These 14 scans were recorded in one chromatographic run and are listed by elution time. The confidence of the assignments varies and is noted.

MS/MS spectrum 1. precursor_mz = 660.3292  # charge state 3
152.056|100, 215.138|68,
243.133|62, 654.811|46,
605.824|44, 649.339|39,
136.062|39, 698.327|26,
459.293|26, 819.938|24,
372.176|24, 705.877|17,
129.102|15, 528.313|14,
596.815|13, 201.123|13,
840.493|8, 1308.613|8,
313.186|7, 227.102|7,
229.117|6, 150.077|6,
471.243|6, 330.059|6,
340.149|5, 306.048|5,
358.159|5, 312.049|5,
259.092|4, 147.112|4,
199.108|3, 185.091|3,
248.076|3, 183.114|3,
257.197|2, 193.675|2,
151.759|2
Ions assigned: 147.112 y1 | 459.293 y4 | 1308.613 y12 | 654.811 y12(2+) | 698.327 y13(2+) | 243.133 b2 | 372.176 b3 | 471.243 b4 | 129.102 y1-18 | 257.197 y2-18 | 528.313 y5-98 | 840.493 y8-98 | 605.824 y12-98(2+) | 649.339 y13-98(2+) | 705.877 y14-98(2+) | 819.938 y16-98(2+) | 215.138 a2 | 183.114 int. LS-18 | 185.091 int. SP | 199.108 int. PE-28 | 201.123 int. LS | 227.102 int. PE | 229.117 int. EV | 259.092 int. EE | 313.186 int. PSK | 340.149 int. EEV-18 | 358.159 int. EEV
Best candidate: IEEVLSPEGSPSKS[+79.9663]PSKK (95%)
Theoretical neutral mass: 1977.9660 Da | Bond coverage: 7 of 17

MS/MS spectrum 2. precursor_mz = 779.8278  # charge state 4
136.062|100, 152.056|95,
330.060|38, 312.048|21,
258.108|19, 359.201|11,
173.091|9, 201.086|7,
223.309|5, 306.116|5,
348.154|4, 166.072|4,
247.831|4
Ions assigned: 359.201 y3 | 201.086 b2 | 258.108 b3 | 173.091 a2
Best candidate: AEGLEEADTGASGC[+57.0215]HSHPEEQPTSIS[+79.9663]PSR (30%); or AEGLEEADTGASGC[+57.0215]HSHPEEQPTS[+79.9663]ISPSR (10%); or AEGLEEADTGASGC[+57.0215]HS[+79.9663]HPEEQPTSISPSR (5%); or AEGLEEADTGAS[+79.9663]GC[+57.0215]HSHPEEQPTSISPSR (5%)

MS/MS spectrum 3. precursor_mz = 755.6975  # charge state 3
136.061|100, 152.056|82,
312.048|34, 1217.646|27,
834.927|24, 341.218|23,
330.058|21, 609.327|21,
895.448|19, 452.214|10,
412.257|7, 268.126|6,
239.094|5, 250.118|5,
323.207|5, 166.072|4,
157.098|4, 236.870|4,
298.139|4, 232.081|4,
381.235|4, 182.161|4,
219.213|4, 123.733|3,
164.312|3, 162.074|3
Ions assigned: 341.218 y3 | 412.257 y4 | 895.448 y9 | 1217.646 y12 | 609.327 y12(2+) | 323.207 y3-18 | 834.927 y17-98(2+) | 298.139 int. PAE
Best candidate: AAPSTAPAEAT[+79.9663]PPKPGEAEAPPK (55%)

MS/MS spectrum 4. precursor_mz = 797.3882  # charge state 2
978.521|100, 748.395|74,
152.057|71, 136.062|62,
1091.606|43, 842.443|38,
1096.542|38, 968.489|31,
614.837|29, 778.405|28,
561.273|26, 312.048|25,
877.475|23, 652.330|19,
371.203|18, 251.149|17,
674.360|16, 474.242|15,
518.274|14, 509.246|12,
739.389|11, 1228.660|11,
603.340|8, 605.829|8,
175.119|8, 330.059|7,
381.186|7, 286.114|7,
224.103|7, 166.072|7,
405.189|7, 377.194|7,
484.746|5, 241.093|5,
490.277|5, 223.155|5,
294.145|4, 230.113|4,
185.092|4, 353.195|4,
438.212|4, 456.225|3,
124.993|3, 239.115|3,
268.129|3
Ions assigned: 175.119 y1 | 778.405 y7 | 877.475 y8 | 978.521 y9 | 1091.606 y10 | 1228.660 y11 | 614.837 y11(2+) | 605.829 y11-18(2+) | 268.129 b3-98 | 405.189 b4-98 | 518.274 b5-98 | 748.395 precursor-98(2+) | 223.155 int. HL-28 | 239.115 int. TH | 251.149 int. HL
Best candidate: S[+79.9663]PTHLTVSSTNTLR (80%); or SPT[+79.9663]HLTVSSTNTLR (5%)

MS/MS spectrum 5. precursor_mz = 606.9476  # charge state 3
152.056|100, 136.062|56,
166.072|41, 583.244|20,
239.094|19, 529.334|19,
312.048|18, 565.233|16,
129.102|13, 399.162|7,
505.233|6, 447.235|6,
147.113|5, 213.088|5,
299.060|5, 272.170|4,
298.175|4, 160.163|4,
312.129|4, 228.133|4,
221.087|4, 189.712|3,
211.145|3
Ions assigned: 147.113 y1 | 529.334 y5 | 505.233 y9(2+) | 312.129 b3 | 399.162 b4 | 583.244 b6 | 129.102 y1-18 | 565.233 b6-18 | 298.175 int. PSL
Best candidate: SHSSPSLNPDTS[+79.9663]PITAK (75%); or SHSSPSLNPDT[+79.9663]SPITAK (15%)

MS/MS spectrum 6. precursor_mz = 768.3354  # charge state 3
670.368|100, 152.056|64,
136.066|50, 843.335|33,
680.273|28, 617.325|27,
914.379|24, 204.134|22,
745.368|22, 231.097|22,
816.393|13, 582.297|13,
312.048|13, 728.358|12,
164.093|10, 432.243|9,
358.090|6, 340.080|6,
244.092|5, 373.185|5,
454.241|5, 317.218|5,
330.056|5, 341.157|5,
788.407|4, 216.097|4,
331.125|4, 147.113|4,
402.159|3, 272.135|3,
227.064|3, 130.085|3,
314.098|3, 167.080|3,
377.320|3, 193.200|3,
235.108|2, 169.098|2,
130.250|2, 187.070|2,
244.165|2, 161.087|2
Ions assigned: 147.113 y1 | 204.134 y2 | 317.218 y3 | 432.243 y4 | 617.325 y6 | 272.135 b2 | 680.273 b6 | 843.335 b7 | 914.379 b8 | 130.085 y1-17 | 728.358 y7-17 | 341.157 b3-98 | 454.241 b4-98 | 582.297 b6-98 | 745.368 b7-98 | 373.185 b7-98(2+) | 816.393 b8-98 | 187.070 int. DA | 216.097 int. SQ | 235.108 int. AY | 244.092 int. QD | 331.125 int. SQD | 402.159 int. ASQD
Best candidate: RDS[+79.9663]LGAYASQDANEQGQDLGK (99%)
Theoretical neutral mass: 2301.9863 Da | Bond coverage: 9 of 20

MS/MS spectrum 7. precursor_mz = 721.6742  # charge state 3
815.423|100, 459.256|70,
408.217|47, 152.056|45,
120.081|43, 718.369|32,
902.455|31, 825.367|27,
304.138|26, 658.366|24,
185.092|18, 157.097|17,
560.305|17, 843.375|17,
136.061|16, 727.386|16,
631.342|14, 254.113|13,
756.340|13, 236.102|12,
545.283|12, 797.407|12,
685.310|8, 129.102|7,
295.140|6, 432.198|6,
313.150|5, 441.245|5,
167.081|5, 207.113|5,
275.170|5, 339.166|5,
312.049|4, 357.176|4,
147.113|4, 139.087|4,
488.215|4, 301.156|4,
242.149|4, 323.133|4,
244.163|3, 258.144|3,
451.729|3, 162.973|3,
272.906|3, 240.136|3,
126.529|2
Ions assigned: 147.113 y1 | 275.170 y2 | 459.256 y4 | 560.305 y5 | 631.342 y6 | 718.369 y7 | 815.423 y8 | 408.217 y8(2+) | 902.455 y9 | 451.729 y9(2+) | 756.340 b6 | 843.375 b7 | 129.102 y1-18 | 258.144 y2-17 | 441.245 y4-18 | 797.407 y8-18 | 167.081 b2-98 | 304.138 b3-98 | 432.198 b4-98 | 545.283 b5-98 | 658.366 b6-98 | 825.367 b7-18 | 157.097 int. SP-28 | 185.092 int. SP | 242.149 int. QL | 295.140 int. PSQ-18 | 313.150 int. PSQ | 357.176 int. PSAT | 120.081 Imm-F
Best candidate: S[+79.9663]PHQLLSPSSFSPSATPSQK (99%)
Theoretical neutral mass: 2162.0045 Da | Bond coverage: 10 of 19

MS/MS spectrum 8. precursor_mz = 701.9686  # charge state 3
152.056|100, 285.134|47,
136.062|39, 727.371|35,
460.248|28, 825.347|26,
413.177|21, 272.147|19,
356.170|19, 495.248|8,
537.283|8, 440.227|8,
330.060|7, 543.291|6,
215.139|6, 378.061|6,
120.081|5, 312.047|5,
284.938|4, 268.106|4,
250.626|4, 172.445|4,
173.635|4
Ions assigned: 460.248 y4 | 825.347 y7 | 413.177 y7(2+) | 285.134 b2 | 356.170 b3 | 543.291 y5-98 | 272.147 y5-98(2+) | 727.371 y7-98 | 120.081 Imm-F
Best candidate: FHALSSPQS[+79.9663]PFPST[+79.9663]PTSR (45%); or FHALSS[+79.9663]PQSPFPST[+79.9663]PTSR (35%); or FHALS[+79.9663]SPQSPFPST[+79.9663]PTSR (5%)

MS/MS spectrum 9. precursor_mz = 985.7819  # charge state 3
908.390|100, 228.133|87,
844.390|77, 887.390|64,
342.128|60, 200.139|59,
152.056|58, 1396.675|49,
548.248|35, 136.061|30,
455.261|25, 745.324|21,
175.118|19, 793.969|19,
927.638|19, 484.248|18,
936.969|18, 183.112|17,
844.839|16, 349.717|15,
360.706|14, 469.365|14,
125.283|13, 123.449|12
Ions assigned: 175.118 y1 | 548.248 y4 | 228.133 b2 | 455.261 b4 | 1396.675 b12 | 484.248 y4-64 | 745.324 y6-98 | 908.390 y7-98 | 200.139 a2 | 342.128 int. PED
Best candidate: NLNIINTHAYNQPEDLVYS[+79.9663]QPEM[+15.9949]R (90%)
Theoretical neutral mass: 2954.3270 Da | Bond coverage: 5 of 23

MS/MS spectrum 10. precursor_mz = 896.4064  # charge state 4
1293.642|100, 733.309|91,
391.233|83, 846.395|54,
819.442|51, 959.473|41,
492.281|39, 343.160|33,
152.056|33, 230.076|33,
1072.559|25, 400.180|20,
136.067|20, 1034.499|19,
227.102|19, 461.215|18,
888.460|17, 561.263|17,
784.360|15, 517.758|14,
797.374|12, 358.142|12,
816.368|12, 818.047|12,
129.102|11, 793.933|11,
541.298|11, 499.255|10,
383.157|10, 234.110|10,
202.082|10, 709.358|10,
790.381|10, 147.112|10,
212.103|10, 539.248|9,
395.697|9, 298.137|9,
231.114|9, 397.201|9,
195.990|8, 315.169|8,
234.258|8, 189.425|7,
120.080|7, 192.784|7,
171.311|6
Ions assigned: 147.112 y1 | 391.233 y3 | 492.281 y4 | 819.442 y7 | 358.142 b3 | 784.360 b7 | 461.215 b8(2+) | 1034.499 b9 | 517.758 b9(2+) | 129.102 y1-18 | 888.460 y8-98 | 298.137 int. PEA | 343.160 int. QVD | 120.080 Imm-F
Best candidate: MPEANQLHLPNLNSQVDS[+79.9663]PSSEKS[+79.9663]PVMTPFK (60%); or MPEANQLHLPNLNS[+79.9663]QVDSPSSEKS[+79.9663]PVMTPFK (10%); or MPEANQLHLPNLNSQVDSPS[+79.9663]SEKS[+79.9663]PVMTPFK (5%); or MPEANQLHLPNLNSQVDSPSS[+79.9663]EKS[+79.9663]PVMTPFK (5%)

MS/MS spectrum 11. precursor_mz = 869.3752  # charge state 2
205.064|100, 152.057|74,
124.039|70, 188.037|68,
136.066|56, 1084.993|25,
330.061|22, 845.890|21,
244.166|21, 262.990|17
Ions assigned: 244.166 y2 | 205.064 b2
Best candidate: GM[+15.9949]YDGPVFDLTTT[+79.9663]PK (30%); or GM[+15.9949]YDGPVFDLT[+79.9663]TTPK (10%); or GM[+15.9949]YDGPVFDLTT[+79.9663]TPK (10%); or GM[+15.9949]Y[+79.9663]DGPVFDLTTTPK (5%)

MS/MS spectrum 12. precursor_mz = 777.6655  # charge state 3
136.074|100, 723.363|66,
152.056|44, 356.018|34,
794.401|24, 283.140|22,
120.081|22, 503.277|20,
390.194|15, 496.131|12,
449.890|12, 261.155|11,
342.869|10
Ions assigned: 261.155 y3 | 390.194 y4 | 503.277 y5 | 723.363 y7 | 794.401 y8 | 283.140 int. PGQ | 120.081 Imm-F | 136.074 Imm-Y
Best candidate: SAYPGQITS[+79.9663]NMFC[+57.0215]AGYLEGGK (30%); or S[+79.9663]AYPGQITSNMFC[+57.0215]AGYLEGGK (25%); or SAYPGQIT[+79.9663]SNMFC[+57.0215]AGYLEGGK (20%); or SAY[+79.9663]PGQITSNMFC[+57.0215]AGYLEGGK (15%)

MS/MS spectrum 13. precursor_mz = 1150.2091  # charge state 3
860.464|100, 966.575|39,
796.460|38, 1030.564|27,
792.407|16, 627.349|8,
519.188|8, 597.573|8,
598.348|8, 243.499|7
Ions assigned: 860.464 y8 | 1030.564 y10 | 519.188 b5 | 966.575 y10-64
Best candidate: SC[+57.0215]SPSPVS[+79.9663]PQVQPQAADTISDSVAVPASLLGM[+15.9949]R (20%); or SC[+57.0215]SPSPVSPQVQPQAADTIS[+79.9663]DSVAVPASLLGM[+15.9949]R (15%); or SC[+57.0215]SPSPVSPQVQPQAADTISDS[+79.9663]VAVPASLLGM[+15.9949]R (10%)

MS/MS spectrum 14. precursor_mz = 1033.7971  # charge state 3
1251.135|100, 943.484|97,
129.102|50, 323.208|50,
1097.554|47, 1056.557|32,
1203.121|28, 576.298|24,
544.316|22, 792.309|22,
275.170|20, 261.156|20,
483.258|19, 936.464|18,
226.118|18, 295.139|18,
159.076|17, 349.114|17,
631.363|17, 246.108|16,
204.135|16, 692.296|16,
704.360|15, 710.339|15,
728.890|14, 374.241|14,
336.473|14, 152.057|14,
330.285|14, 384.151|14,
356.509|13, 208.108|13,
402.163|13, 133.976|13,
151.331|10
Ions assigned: 261.156 y2 | 374.241 y3 | 576.298 y5 | 704.360 y6 | 159.076 b2 | 246.108 b3 | 129.102 y1-18 | 943.484 y9-98 | 1056.557 y10-98 | 936.464 y18-98(2+) | 1097.554 y21-98(2+) | 1203.121 y24-98(2+) | 402.163 b5-98 | 323.208 int. PPK | 483.258 int. PGSQL
Best candidate: TGSSS[+79.9663]PPGGPPKPGSQLDSMLGS[+79.9663]LQSDLNK (70%); or TGSS[+79.9663]SPPGGPPKPGSQLDSMLGS[+79.9663]LQSDLNK (15%)

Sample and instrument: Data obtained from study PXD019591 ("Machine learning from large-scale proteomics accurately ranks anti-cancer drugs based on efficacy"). Source species: Homo sapiens. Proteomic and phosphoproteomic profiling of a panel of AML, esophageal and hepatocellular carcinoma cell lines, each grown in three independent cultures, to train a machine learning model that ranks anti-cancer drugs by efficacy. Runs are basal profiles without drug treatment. Recorded for this sample: material: cancer cell line. The sample was digested using trypsin. The spectra were recorded on Q Exactive Plus.